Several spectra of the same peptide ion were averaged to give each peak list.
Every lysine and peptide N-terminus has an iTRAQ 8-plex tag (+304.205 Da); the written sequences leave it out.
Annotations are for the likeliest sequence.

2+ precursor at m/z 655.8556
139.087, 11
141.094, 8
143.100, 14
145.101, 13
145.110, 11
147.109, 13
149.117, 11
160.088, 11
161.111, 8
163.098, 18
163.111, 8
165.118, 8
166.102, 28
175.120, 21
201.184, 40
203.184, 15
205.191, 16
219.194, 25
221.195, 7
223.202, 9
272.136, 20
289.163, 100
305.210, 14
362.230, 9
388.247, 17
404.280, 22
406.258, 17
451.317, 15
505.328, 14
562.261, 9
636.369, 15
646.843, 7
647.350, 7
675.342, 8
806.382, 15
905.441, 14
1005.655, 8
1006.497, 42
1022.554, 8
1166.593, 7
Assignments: 175.120 = y1 +R; 289.163 = y2 +N; 562.261 = y5 +TGD; 675.342 = y6 +I; 806.382 = y7 +M; 905.441 = y8 +V; 406.258 = b1 +T; 505.328 = b2 +V; 636.369 = b3 +M; 1022.554 = b7; 272.136 = y2-NH3; 646.843 = p-H2O²⁺; 647.350 = p-NH3²⁺; 305.210 = whole tag
Likeliest peptide: TVMITGDNR, 99%
Chemical formula: C47[13C]7H95N16[15N]O18S | Calculated monoisotopic mass: 1309.6967 Da | Intensity explained: 41% | Source protein: Potassium-transporting ATPase ATP-binding subunit (kdpB, P03960) | Organism: Escherichia coli | Residues the ladder does not order: T5-D7

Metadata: The specimen is from Escherichia coli. Acquired with HCD fragmentation.